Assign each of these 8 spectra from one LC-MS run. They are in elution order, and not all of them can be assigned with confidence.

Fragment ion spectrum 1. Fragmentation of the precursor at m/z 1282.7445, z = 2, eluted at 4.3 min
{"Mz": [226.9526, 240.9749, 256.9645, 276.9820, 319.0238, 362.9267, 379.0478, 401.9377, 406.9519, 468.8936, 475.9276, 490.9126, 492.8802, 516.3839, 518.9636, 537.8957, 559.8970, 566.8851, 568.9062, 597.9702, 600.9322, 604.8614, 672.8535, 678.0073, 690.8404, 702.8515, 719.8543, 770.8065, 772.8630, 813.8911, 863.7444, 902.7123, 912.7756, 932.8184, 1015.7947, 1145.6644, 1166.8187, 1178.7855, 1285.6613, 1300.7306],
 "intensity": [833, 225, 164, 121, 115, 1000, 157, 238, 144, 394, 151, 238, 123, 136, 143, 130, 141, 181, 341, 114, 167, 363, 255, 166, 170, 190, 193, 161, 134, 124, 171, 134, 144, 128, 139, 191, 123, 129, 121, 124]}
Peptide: no confident match

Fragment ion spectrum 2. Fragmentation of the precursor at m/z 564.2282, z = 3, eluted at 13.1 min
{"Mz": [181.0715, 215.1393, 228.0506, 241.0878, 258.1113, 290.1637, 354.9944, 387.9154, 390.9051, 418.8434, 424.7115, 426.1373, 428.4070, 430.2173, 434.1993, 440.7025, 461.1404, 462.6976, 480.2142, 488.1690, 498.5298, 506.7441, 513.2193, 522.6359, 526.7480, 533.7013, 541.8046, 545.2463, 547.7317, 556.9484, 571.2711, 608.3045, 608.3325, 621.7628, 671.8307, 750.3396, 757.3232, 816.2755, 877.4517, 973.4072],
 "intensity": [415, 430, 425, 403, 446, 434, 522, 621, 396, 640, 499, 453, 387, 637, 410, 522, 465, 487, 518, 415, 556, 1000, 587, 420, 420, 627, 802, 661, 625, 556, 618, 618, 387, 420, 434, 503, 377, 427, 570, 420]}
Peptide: unidentified

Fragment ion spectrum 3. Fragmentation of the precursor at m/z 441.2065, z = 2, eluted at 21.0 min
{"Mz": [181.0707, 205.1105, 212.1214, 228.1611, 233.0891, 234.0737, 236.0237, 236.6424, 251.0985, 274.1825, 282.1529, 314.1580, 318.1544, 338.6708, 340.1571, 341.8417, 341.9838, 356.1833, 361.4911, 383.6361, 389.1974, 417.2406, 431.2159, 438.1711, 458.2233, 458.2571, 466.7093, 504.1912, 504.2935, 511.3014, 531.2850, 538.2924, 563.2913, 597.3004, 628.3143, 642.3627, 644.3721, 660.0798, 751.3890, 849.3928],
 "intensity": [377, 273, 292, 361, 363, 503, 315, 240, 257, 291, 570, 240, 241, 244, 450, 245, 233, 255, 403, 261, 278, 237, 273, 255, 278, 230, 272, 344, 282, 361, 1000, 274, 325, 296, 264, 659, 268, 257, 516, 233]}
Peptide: no confident match

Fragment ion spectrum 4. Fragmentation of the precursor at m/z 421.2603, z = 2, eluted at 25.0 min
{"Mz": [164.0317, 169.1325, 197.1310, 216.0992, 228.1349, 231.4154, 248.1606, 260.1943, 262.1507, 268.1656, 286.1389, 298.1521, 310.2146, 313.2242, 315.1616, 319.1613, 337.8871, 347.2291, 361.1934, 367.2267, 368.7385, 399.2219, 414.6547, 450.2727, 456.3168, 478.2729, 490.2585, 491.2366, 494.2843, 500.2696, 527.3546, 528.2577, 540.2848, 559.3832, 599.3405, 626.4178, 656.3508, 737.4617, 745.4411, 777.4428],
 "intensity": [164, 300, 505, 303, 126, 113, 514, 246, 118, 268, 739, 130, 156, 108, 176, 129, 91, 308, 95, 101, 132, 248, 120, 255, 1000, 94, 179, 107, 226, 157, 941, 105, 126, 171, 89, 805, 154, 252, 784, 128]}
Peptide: unidentified

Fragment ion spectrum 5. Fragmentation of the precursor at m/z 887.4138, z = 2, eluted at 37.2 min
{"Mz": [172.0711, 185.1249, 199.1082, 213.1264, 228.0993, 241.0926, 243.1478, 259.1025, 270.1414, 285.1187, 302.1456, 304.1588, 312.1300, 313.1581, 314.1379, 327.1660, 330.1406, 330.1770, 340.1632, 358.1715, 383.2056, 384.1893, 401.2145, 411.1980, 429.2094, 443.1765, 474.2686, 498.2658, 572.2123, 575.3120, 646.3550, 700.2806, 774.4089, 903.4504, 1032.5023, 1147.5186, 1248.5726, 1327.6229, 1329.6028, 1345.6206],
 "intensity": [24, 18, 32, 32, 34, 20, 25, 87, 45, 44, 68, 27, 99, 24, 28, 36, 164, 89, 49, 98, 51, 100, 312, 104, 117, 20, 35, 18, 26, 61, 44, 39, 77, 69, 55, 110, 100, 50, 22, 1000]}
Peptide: none found

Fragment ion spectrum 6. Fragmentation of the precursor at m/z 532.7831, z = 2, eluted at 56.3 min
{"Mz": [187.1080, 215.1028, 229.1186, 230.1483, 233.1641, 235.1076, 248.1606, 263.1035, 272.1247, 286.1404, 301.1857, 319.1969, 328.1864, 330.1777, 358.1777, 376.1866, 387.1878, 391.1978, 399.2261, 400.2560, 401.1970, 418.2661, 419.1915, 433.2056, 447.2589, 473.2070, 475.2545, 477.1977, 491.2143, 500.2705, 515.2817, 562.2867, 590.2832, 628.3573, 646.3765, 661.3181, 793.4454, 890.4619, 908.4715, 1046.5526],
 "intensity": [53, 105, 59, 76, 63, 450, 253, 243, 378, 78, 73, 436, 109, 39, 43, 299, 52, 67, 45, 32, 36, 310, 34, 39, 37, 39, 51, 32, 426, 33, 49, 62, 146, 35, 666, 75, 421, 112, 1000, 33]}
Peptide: unknown

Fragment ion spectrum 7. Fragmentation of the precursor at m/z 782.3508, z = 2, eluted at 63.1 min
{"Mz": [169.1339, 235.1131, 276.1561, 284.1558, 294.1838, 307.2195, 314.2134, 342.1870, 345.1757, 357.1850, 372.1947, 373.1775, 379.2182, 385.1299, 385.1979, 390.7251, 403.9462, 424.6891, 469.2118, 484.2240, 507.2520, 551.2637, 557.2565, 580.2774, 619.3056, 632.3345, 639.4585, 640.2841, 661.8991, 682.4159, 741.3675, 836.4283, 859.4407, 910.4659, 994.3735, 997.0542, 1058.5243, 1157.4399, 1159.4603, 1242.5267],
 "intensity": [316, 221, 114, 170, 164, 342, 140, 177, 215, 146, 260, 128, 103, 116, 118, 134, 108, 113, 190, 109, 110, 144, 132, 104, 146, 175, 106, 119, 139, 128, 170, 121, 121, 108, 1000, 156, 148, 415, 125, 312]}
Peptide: [+42.0106]-GTRDDEYDYLFK (25%)
Peak assignments:
  294.18 y2
  357.19 b3
  994.37 b8
  1157.44 b9

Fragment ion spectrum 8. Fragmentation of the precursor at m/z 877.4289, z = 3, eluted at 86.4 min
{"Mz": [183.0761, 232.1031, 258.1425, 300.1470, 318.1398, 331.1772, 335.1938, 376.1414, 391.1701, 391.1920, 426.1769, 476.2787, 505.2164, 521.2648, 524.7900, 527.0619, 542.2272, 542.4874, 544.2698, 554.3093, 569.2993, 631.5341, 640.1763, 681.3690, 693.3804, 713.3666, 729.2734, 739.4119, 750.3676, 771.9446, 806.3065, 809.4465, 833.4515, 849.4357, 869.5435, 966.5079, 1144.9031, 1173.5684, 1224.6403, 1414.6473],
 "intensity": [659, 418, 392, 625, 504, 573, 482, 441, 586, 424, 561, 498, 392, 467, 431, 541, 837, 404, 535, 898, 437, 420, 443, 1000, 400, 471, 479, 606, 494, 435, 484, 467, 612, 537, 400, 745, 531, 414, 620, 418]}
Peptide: no peptide assigned

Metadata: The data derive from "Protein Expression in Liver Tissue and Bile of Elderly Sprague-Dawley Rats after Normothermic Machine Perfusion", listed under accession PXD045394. Sample origin: Rattus norvegicus. The sample was digested using trypsin. Spectra were acquired on impact II.